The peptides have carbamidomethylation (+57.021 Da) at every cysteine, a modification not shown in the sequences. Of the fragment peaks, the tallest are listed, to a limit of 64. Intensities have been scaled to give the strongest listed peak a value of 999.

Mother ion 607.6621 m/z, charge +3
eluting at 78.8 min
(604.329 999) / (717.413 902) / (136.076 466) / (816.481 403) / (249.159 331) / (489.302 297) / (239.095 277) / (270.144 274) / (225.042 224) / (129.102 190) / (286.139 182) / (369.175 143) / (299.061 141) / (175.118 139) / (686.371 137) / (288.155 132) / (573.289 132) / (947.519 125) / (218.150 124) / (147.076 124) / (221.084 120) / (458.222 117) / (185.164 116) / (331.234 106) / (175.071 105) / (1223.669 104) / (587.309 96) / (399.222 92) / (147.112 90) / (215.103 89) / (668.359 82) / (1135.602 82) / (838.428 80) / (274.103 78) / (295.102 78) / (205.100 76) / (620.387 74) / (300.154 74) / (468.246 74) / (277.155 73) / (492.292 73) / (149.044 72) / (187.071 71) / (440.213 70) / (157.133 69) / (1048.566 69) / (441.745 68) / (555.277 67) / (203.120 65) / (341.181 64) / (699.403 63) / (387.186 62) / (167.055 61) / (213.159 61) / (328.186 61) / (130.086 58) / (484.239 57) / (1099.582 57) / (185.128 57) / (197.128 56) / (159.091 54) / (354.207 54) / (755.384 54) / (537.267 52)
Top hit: SSIVDALSTMVIDGTLAK 0.99
Mods: none; Formula: C78H137N19O28S; Monoisotopic mass: 1819.9601 Da; Mass error: +2.4 ppm; Matched intensity: 63%; Backbone bonds with an ion: 13 of 17; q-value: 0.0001; Residues whose order the peaks leave open: V4-A6, G14-T15
Peak annotations:
(604.329 999) <y6> / (717.413 902) <y7> / (136.076 466) <?> / (816.481 403) <y8> / (249.159 331) <?> / (489.302 297) <y5> / (239.095 277) <?> / (270.144 274) <b3-H2O> / (225.042 224) <?> / (129.102 190) <y1-H2O> / (286.139 182) <internal VDA> / (369.175 143) <?> / (299.061 141) <?> / (175.118 139) <?> / (686.371 137) <b7> / (288.155 132) <b3> / (573.289 132) <b6> / (947.519 125) <y9> / (218.150 124) <y2> / (147.076 124) <a2> / (221.084 120) <?> / (458.222 117) <?> / (185.164 116) <internal IV-CO> / (331.234 106) <y3> / (175.071 105) <b2> / (1223.669 104) <?> / (587.309 96) <y6-NH3> / (399.222 92) <internal IVDA> / (147.112 90) <y1> / (215.103 89) <internal VD> / (668.359 82) <b7-H2O> / (1135.602 82) <y11> / (838.428 80) <?> / (274.103 78) <internal DGT> / (295.102 78) <?> / (205.100 76) <?> / (620.387 74) <?> / (300.154 74) <internal DAL> / (468.246 74) <?> / (277.155 73) <?> / (492.292 73) <?> / (149.044 72) <?> / (187.071 71) <internal DA> / (440.213 70) <?> / (157.133 69) <internal AL-CO> / (1048.566 69) <y10> / (441.745 68) <?> / (555.277 67) <b6-H2O> / (203.120 65) <?> / (341.181 64) <?> / (699.403 63) <y7-H2O> / (387.186 62) <internal DALS> / (167.055 61) <?> / (213.159 61) <internal IV> / (328.186 61) <internal IVD> / (130.086 58) <y1-NH3> / (484.239 57) <b5-H2O> / (1099.582 57) <?> / (185.128 57) <internal AL> / (197.128 56) <?> / (159.091 54) <?> / (354.207 54) <?> / (755.384 54) <?> / (537.267 52) <?>

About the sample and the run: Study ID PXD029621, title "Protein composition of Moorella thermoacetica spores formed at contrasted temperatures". The sample was sourced from Moorella thermoacetica ATCC 39073. Conditions of this sample: strain: ATCC 39073; material: spores; treatment: sporulation at 55 °C; medium: meat liver agar; extract: total spore protein extract. Proteolysis was carried out with trypsin. Recorded with HCD fragmentation (instrument: Exactive Plus).